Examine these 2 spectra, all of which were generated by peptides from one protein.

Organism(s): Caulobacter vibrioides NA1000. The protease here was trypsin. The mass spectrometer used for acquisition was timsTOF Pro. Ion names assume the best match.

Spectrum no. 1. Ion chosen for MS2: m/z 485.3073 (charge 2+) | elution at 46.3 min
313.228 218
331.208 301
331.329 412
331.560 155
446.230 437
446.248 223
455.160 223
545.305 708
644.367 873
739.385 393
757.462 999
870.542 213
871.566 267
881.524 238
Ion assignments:
* 331.208 = y3
* 446.230 = y4
* 545.305 = y5
* 644.367 = y6
* 757.462 = y7
* 870.542 = y8
Interpretation: VLIVVDGVR 99%

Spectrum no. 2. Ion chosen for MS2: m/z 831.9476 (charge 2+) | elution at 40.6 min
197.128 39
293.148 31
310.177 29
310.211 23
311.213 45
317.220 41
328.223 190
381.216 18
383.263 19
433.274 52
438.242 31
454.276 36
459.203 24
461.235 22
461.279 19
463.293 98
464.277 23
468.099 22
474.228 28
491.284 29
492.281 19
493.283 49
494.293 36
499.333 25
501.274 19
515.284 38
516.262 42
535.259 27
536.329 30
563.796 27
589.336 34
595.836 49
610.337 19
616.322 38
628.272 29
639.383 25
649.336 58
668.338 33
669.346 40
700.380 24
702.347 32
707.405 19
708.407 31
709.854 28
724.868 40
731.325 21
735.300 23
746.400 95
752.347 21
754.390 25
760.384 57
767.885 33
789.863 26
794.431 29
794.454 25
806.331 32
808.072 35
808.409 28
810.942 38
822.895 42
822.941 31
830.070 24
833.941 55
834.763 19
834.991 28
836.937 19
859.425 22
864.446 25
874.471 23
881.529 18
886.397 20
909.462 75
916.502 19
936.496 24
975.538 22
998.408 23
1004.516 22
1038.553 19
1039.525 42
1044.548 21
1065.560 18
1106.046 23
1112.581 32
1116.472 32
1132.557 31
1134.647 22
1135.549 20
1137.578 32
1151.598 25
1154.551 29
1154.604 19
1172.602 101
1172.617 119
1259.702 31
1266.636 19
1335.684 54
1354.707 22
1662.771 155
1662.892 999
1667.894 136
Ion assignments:
* 310.177 = y2
* 1004.516 = y7
* 1172.617 = y9
* 1335.684 = y10
* 668.338 = y10^2+
* 724.868 = y11^2+
* 328.223 = b3
* 491.284 = b4
* 595.836 = b10^2+
* 293.148 = y2-NH3
* 1154.604 = y9-H2O
* 197.128 = b2-H2O
* 310.211 = b3-H2O
* 463.293 = a4
* 822.941 = p-H2O^2+
* 1662.892 = p
Interpretation: LTLYPALRFDYYK 99%

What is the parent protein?
TonB-dependent outer membrane channel HutA (hutA, A0A0H3CA06).

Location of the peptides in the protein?
VLIVVDGVR (117-125), LTLYPALRFDYYK (436-448).

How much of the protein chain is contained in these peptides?
That is 22 of 733 residues, so 3%.